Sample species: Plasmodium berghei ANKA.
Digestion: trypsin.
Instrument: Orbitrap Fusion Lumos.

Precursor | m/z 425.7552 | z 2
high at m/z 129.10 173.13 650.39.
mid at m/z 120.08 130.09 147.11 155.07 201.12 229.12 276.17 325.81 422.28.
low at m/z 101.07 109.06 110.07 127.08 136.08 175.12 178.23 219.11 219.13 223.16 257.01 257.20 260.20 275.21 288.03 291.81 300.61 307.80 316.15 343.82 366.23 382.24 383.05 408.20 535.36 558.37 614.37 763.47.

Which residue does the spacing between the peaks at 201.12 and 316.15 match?
The spacing of 115.03 matches aspartate (D), whose residue mass is 115.03.

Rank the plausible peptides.
SLDLFKK
Confidence in the match: 99%

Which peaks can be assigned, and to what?
120.08 immonium F, 129.10 y(1)-18, 130.09 y(1)-17, 147.11 y(1), 173.13 a(2), 201.12 b(2), 229.12 internal LD, 257.20 y(2)-18, 275.21 y(2), 276.17 internal FK, 316.15 b(3), 382.24 y(6)^2, 422.28 y(3), 535.36 y(4), 650.39 y(5), 763.47 y(6)

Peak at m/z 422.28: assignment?
The signal at m/z 422.28 is annotated y(3): the last 3 residues (FKK), charge 1+.

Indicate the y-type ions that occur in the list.
y1, y2, y3, y4, y5 and y6.